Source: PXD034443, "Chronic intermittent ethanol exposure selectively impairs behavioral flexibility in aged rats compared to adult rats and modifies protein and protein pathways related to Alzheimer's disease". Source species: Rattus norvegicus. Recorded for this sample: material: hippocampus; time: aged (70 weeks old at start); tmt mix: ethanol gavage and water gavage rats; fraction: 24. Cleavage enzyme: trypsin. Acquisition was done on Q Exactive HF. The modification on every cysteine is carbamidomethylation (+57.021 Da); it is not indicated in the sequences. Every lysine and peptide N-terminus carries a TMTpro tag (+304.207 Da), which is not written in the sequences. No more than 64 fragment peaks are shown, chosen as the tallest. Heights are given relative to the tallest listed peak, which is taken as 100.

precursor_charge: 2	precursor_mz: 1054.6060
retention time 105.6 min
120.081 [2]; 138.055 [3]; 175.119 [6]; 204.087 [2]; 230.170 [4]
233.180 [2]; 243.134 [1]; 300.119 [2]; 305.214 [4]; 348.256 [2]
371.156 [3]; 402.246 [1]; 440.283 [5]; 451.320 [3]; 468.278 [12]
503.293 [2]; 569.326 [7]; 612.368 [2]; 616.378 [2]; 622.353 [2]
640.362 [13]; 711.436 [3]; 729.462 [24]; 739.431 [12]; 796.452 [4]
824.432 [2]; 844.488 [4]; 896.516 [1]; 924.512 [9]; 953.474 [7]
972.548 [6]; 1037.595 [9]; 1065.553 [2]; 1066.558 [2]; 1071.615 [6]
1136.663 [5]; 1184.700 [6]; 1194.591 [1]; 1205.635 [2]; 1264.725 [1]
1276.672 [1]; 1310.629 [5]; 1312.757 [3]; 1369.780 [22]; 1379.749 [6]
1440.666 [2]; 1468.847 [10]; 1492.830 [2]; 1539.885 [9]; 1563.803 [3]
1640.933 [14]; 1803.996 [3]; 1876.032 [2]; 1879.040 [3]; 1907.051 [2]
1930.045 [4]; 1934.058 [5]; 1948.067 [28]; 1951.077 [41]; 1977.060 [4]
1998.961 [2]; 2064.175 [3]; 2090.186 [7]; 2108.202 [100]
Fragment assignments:
| m/z | ion |
|---|---|
| 2108.202 | prec |
| 729.462 | y6 |
| 1369.780 | y12 |
| 1640.933 | y15 |
| 640.362 | b3 |
| 739.431 | b4 |
| 468.278 | b1 |
| 1468.847 | y13 |
| 924.512 | b6 |
| 1037.595 | b7 |
| 1539.885 | y14 |
| 569.326 | b2 |
| 1379.749 | b10 |
| 1071.615 | y9 |
| 1184.700 | y10 |
| 175.119 | y1 |
| 972.548 | y8 |
| 440.283 | a1 |
| 1136.663 | b8 |
| 305.214 | tag ion |
| 796.452 | b5 |
| 844.488 | y7 |
| 711.436 | a4 |
| 1312.757 | y11 |
| 503.293 | y4 |
| 622.353 | b3-H2O |
| 616.378 | y5 |
| 612.368 | a3 |
| 1492.830 | b11 |
| 402.246 | y3 |
| 896.516 | a6 |
| 1264.725 | b9 |
Peptide: YTAVGQLVQDLLTQVR 0.99
PTMs: only the fixed ones | Chemical formula: C88[13C]7H159N23[15N]2O28 | Calculated mass: 2107.1962 Da | Mass error: +0.6 ppm | Share of listed intensity explained: 67% | Bond coverage: 14 of 15 | From protein: Ras and Rab interactor 1 (Rin1, P97680) | Location: 376-391 | Species: Rattus norvegicus | Measured neutral mass: 2107.197 Da | Order not shown by the fragments: Q14-V15